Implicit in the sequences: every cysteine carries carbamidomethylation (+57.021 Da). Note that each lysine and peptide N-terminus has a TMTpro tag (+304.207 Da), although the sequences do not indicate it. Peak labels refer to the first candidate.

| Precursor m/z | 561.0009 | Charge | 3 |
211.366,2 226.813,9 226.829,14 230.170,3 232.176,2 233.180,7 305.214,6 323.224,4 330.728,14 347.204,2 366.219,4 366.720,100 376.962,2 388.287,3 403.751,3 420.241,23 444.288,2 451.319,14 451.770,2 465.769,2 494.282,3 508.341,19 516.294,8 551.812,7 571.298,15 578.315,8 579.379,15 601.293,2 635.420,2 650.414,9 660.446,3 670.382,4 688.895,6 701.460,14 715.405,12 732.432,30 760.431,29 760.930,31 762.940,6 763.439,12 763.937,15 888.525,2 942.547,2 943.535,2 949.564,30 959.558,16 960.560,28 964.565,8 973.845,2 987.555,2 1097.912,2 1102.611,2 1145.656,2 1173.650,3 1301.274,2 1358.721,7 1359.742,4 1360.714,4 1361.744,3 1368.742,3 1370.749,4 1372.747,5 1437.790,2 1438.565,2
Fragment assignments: y(1) = 451.319, y(2) = 508.341, y(3) = 579.379, y(4) = 650.414, y(7) = 949.564, b(4) = 732.432, b(4)++ = 366.720, b(6)++ = 465.769, b(7)++ = 516.294, b(8) = 1102.611, b(8)++ = 551.812, b(9) = 1173.650, b(4)-NH3 = 715.405, a(9) = 1145.656, whole tag = 305.214
Best candidate: RVGDPTTAAGK (confident, 99%)
Formula: C60[13C]14H127N17[15N]4O22; Theoretical neutral mass: 1679.9816 Da; Precursor error: -0.4 ppm; Matched intensity: 43%; Bonds covered: 6 of 10; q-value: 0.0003; Observed mass: 1679.981 Da; Residues whose order the peaks leave open: R1-D4, P5-T6

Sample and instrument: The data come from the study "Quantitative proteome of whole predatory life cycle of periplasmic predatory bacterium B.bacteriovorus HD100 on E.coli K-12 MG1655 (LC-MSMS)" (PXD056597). The sample material stems from Bdellovibrio bacteriovorus HD100. Sample conditions: strain: HD100 and K-12 MG1655; material: cell pellet; genotype: wild type; medium: Ca/HEPES buffer. Enzyme: trypsin. The instrument in this experiment was Orbitrap Fusion Lumos.